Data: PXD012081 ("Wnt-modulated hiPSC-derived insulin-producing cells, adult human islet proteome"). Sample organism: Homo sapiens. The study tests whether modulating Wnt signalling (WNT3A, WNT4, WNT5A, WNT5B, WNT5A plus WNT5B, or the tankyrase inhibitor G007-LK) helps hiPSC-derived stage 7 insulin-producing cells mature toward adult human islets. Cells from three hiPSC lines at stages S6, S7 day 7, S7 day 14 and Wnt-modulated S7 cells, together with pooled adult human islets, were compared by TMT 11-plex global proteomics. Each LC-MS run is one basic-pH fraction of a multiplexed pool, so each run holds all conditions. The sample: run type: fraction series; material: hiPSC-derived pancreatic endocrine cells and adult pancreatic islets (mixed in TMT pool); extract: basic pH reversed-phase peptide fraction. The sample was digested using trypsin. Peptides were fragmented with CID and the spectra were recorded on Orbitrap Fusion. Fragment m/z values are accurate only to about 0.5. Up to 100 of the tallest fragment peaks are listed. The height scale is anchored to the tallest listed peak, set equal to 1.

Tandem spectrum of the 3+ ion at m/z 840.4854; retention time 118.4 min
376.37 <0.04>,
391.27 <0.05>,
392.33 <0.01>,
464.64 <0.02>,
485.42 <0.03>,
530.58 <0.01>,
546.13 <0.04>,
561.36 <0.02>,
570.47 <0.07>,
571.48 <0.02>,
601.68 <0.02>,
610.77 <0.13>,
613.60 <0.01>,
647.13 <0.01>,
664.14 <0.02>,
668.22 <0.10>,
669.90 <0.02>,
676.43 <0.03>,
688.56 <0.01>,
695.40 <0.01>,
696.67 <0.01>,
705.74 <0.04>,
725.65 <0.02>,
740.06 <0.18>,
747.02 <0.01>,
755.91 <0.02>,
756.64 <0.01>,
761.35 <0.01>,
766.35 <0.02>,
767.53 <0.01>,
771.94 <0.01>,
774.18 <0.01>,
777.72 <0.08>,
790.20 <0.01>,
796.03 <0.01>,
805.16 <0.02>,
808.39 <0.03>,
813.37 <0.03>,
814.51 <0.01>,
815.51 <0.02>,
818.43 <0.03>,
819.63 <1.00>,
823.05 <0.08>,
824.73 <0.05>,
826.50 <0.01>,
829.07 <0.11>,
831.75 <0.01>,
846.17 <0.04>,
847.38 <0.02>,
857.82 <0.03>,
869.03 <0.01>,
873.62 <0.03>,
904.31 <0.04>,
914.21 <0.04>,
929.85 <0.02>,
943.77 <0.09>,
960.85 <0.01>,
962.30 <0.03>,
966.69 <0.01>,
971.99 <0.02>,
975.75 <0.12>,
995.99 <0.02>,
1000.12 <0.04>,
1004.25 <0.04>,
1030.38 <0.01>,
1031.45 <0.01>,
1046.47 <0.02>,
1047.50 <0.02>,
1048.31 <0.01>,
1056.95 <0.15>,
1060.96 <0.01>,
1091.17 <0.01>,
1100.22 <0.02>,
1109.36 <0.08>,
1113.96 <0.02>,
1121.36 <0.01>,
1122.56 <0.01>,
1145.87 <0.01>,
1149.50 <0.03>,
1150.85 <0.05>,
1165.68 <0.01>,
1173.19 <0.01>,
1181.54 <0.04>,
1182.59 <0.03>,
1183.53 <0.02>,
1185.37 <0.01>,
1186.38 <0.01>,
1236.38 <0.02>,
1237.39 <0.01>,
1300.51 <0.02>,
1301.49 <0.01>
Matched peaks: 376.37 y1 +K[+229.1629], 570.47 y3 +PP, 610.77 y6(2+) +EYK[+229.1629], 668.22 y7(2+) +D, 904.31 y9(2+) +K[+229.1629]D, 1004.25 y11(2+) +SI, 1109.36 y13(2+) +PL, 740.06 y13(3+), 777.72 y14(3+) +L, 975.75 b12(2+), 571.48 y3 M+1
Proposed peptide: [+42.0106]-M[+15.9949]LPLSIK[+229.1629]DDEYK[+229.1629]PPK[+229.1629]
Est. probability: 0.99
Alternatives: nothing close
Elemental formula: C107[13C]12H194N21[15N]3O32S; Theoretical neutral mass: 2518.4325 Da; Precursor error: +0.7 ppm; Matched intensity: 24%; Cleavages seen: 8 of 14; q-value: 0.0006; Source protein: Zinc transporter 7 (SLC30A7, Q8NEW0); Protein positions: 1-15; Species: Homo sapiens; Neutral mass: 2518.434 Da